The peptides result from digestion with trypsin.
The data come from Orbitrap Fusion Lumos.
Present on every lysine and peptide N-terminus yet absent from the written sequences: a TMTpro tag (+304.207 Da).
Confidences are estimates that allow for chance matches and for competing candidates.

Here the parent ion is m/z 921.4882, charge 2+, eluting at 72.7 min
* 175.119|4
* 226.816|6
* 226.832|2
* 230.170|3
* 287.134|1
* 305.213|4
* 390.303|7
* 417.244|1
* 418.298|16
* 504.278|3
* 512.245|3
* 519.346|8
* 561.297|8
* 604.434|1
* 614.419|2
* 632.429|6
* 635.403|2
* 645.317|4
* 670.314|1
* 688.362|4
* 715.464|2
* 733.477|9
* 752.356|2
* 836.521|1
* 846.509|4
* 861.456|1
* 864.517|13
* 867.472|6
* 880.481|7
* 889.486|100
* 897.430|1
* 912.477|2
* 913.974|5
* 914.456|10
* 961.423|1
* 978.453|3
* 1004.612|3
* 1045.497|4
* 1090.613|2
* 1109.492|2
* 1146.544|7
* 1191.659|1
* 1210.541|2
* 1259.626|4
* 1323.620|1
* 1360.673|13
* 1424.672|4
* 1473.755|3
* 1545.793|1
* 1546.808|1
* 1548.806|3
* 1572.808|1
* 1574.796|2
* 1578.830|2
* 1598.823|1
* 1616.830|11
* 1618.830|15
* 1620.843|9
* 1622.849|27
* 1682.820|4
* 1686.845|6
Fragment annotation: 175.119 (y1 +R); 417.244 (y3 +IE); 504.278 (y4 +S); 752.356 (y6 +TM[Oxidation]); 978.453 (y8 +PE); 1109.492 (y9 +M); 1210.541 (y10 +T); 1323.620 (y11 +L); 1424.672 (y12 +T); 418.298 (b1 +L); 519.346 (b2 +T); 632.429 (b3 +L); 733.477 (b4 +T); 864.517 (b5 +M); 1090.613 (b7 +PE); 1191.659 (b8 +T); 287.134 (y2-17); 688.362 (y6-64); 914.456 (y8-64); 961.423 (y8-17); 1045.497 (y9-64); 1146.544 (y10-64); 1259.626 (y11-64); 1360.673 (y12-64); 614.419 (b3-18); 715.464 (b4-18); 846.509 (b5-18); 390.303 (a1); 604.434 (a3); 836.521 (a5); 889.486 (precursor-64(2+)); 912.477 (precursor-18(2+)); 305.213 (tag ion)
Peptide: LTLTMPETM[Oxidation]SIER, probability 99%
Modified residues: oxidation on M9 | Elemental formula: C72[13C]7H137N17[15N]2O26S2 | Calculated mass: 1840.9599 Da | Bonds covered: 10 of 12 | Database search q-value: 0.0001 | Neutral mass: 1840.962 Da